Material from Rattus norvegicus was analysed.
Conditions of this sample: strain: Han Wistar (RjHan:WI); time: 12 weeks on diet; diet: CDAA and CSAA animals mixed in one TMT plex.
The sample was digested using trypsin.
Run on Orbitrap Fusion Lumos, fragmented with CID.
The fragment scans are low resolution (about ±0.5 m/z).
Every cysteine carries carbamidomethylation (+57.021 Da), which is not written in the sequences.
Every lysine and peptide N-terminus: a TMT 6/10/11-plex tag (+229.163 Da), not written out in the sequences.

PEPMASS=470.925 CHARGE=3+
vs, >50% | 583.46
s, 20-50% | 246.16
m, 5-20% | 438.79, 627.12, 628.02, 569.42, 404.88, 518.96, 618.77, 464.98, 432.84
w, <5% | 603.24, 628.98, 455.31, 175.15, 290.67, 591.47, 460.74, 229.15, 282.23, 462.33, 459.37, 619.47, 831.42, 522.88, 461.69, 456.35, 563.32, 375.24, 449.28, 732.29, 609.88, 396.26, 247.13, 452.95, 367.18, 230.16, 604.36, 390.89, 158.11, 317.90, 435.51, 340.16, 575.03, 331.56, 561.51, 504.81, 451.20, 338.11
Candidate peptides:
  HGRVEEVEAR	99%
Share of listed intensity explained: 63%; Source protein: 5'-AMP-activated protein kinase catalytic subunit alpha-2 (Prkaa2, Q09137); Residues: 108-117; Observed mass: 1409.753 Da; Order not shown by the fragments: G2-R3, V4-E5, E6-V7
Interpreted peaks: 583.46 -> b8++ | 246.16 -> y2 | 404.88 -> b5++ | 518.96 -> b7++ | 618.77 -> b9++ | 464.98 -> prec-H2O+++ | 603.24 -> y5 | 175.15 -> y1 | 290.67 -> b3++ | 229.15 -> y2-NH3 | 831.42 -> y7 | 522.88 -> y9++ | 604.36 -> y5 13C